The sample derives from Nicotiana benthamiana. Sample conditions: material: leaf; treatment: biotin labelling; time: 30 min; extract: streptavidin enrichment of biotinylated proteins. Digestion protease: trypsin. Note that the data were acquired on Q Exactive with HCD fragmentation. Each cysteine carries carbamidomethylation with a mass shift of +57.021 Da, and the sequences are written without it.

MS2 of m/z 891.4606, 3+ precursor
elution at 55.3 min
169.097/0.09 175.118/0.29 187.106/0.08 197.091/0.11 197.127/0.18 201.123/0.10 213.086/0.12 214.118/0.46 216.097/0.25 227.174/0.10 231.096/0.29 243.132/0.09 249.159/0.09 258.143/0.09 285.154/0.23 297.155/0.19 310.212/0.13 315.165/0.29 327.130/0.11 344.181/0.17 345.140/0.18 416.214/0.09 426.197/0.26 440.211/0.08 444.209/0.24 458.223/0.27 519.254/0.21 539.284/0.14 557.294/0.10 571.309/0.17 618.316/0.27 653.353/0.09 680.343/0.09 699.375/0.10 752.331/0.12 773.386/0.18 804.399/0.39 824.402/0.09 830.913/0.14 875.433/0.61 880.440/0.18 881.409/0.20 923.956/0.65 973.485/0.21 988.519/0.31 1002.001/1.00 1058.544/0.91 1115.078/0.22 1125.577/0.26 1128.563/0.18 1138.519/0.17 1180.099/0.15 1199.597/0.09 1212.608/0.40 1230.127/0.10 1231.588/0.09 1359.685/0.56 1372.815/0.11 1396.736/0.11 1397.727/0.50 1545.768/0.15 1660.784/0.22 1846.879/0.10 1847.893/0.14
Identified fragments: internal VS-H2O = 169.097; y1 = 175.118; internal VS = 187.106; b2-NH3 = 197.091; internal TE-H2O = 213.086; b2 = 214.118; internal NT = 216.097; internal IL = 227.174; internal TE = 231.096; internal EI = 243.132; b3-H2O = 297.155; b3 = 315.165; internal NTE-H2O = 327.130; internal TEI = 344.181; internal NTE = 345.140; a4 = 416.214; b4-H2O = 426.197; b4 = 444.209; internal NTEI = 458.223; y4 = 519.254; b5-H2O = 539.284; b5 = 557.294; y5 = 618.316; b6-NH3 = 653.353; y11++ = 680.343; y13++ = 773.386; y6 = 804.399; y14++ = 830.913; y7 = 875.433; y15++ = 880.440; y16++ = 923.956; y17++ = 973.485; y8 = 988.519; y18++ = 1002.001; y19++ = 1058.544; y20++ = 1115.078; y9 = 1125.577; y10 = 1212.608; y22++ = 1230.127; y11 = 1359.685; y13 = 1545.768
Potential peptides:
  VNTEILGVSVDSVFSHLAWVQTDR	confident, 99%
PTMs: none | Formula: C119H186N32O38 | Mass error: -0.2 ppm | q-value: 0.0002